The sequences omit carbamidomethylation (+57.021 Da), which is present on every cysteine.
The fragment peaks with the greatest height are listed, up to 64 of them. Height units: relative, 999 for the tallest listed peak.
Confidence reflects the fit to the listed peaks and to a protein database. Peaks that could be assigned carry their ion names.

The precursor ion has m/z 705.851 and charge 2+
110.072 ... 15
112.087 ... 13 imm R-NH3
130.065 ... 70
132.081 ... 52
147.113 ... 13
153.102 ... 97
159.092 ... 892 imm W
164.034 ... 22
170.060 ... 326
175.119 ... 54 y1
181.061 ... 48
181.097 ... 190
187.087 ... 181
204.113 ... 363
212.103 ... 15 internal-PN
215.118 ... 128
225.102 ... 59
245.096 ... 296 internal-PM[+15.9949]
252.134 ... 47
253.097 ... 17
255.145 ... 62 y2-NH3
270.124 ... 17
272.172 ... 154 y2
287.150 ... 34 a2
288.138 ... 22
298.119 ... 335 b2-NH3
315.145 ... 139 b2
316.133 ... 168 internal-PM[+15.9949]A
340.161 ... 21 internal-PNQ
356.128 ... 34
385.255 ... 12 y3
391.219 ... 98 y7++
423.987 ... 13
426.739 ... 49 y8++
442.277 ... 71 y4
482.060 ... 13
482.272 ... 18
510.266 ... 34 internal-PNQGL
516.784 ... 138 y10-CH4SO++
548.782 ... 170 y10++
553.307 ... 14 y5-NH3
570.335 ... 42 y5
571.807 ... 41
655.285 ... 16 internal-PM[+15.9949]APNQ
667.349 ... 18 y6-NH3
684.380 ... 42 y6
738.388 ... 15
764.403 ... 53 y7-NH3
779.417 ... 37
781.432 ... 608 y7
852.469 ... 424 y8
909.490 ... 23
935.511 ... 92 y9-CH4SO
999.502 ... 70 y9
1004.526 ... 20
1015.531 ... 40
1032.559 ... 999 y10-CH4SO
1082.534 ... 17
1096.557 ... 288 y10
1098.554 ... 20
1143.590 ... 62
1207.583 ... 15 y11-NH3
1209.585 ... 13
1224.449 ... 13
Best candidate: WQPM[+15.9949]APNQGLPR (0.99)
Monoisotopic mass: 1409.6874 Da | Share of listed intensity explained: 73% | Protein: Klotho (KL, Q9UEF7) | Protein positions: 638-649 | Organism: Homo sapiens | Order not fixed by the main ion series: W1-Q2

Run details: organism=Homo sapiens. Sample conditions: method: PRM, Q Exactive, gel band 75-150 kDa; material: recombinant human full-length alpha-Klotho protein (control). Ions fragmented via HCD.